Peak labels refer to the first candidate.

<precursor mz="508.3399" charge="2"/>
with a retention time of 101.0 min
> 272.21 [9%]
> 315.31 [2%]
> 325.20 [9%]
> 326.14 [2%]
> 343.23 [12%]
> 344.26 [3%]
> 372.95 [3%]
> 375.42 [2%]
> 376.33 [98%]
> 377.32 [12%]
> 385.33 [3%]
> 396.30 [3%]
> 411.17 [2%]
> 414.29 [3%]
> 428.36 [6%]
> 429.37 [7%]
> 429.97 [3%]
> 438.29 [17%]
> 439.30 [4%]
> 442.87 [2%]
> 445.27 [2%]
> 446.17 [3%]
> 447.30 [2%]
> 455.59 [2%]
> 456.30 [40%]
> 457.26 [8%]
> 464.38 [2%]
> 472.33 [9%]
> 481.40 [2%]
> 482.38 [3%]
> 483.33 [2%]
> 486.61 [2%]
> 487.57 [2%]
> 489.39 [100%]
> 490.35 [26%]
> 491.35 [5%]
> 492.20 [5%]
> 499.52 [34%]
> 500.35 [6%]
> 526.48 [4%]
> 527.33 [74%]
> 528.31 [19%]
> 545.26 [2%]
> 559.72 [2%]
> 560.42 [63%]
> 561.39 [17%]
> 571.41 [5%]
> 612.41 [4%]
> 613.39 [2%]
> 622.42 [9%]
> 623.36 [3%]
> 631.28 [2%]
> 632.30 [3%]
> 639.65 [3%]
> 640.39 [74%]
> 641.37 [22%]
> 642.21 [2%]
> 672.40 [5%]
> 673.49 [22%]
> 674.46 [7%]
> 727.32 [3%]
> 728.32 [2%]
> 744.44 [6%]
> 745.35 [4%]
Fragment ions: y1 (376.33) | y2 (489.39) | y3 (560.42) | y4 (673.49) | b3 (272.21) | b4 (343.23) | b5 (456.30) | b6 (527.33) | b7 (640.39) | y2-NH3 (472.33) | b4-H2O (325.20) | b5-H2O (438.29) | b7-H2O (622.42) | a7 (612.41) | precursor-H2O 2+ (499.52) | y1 isotope (377.32) | b5-H2O isotope (439.30) | b5 isotope (457.26) | y2 isotope (490.35) | b6 isotope (528.31) | y3 isotope (561.39) | b7-H2O isotope (623.36) | b7 isotope (641.37) | y4 isotope (674.46)
Likeliest peptide: SALALAIK(+229.16)
P(correct): 0.99
Competing matches: none
Molecular formula: C44[13C]4H87N10[15N]O12 | Error: +1.2 ppm | Matched intensity: 85% | Species: Homo sapiens | Precursor neutral mass: 1014.665 Da | Residues whose order the peaks leave open: S1-L3

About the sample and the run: Species sampled: Homo sapiens. Conditions of this sample: strain: OCI-AML3; material: cells. For digestion, trypsin was used. These are CID spectra. MS2 resolution: low (0.5 m/z tolerance).